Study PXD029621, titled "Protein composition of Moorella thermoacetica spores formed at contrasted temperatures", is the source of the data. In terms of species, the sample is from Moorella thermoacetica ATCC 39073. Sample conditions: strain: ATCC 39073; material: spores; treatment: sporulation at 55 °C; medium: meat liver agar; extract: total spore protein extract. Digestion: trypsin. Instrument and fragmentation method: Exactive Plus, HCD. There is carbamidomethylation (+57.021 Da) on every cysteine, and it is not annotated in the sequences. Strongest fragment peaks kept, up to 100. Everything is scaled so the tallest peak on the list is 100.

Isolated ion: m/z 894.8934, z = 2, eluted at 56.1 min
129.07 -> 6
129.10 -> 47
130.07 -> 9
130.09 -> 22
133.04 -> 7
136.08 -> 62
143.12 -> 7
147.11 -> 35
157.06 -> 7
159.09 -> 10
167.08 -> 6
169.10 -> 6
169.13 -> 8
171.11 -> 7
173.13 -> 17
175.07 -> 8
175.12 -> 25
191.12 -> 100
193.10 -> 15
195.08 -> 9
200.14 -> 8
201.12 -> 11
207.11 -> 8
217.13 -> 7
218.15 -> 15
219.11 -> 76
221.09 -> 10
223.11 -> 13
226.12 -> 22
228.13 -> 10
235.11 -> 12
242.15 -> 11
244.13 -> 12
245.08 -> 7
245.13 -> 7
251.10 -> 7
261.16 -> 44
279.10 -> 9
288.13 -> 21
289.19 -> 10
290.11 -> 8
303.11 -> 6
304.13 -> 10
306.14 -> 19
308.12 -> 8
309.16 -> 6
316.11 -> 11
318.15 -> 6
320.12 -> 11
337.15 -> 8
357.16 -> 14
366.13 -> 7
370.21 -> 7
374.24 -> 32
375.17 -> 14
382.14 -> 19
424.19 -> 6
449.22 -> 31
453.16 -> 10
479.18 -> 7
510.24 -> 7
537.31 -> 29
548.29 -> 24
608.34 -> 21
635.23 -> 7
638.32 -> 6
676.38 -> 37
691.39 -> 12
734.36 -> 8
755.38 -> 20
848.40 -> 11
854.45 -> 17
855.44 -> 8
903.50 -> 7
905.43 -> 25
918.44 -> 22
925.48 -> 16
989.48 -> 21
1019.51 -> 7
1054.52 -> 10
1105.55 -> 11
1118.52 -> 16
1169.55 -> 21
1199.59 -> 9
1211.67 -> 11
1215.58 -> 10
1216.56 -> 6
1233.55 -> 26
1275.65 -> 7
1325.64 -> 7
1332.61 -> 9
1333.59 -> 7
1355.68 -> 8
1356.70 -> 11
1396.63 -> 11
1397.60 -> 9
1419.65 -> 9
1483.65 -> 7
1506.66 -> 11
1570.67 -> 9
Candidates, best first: {"AFSSYDEAYM[+15.9949]AYLNK": "confident"}
Precursor error: +0.6 ppm
Matched intensity: 59%
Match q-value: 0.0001
Measured neutral mass: 1787.772 Da
Residues the ladder does not order: A1-F2
Peak labels:
y1-H2O: 129.10
y1-NH3: 130.09
Imm-Y: 136.08
y1: 147.11
internal SS-H2O: 157.06
internal SS: 175.07
a2: 191.12
internal LN-CO: 200.14
internal FS-CO: 207.11
b2: 219.11
internal SY-CO: 223.11
internal LN: 228.13
internal FS: 235.11
y2-NH3: 244.13
internal DE: 245.08
internal SY: 251.10
y2: 261.16
internal YD: 279.10
b3-H2O: 288.13
b3: 306.14
internal DEA: 316.11
internal SYD: 366.13
y3: 374.24
b4-H2O: 375.17
internal AYM[+15.9949]: 382.14
internal SSYD: 453.16
internal YDEA: 479.18
y4: 537.31
y5: 608.34
y6: 755.38
y7-CH4SO: 854.45
y7: 918.44
y8-CH4SO: 925.48
y8: 989.48
y9-CH4SO: 1054.52
y9: 1118.52
y10-CH4SO: 1169.55
y10: 1233.55
y11-CH4SO: 1332.61
y11: 1396.63
y12-CH4SO: 1419.65
y12: 1483.65
y13: 1570.67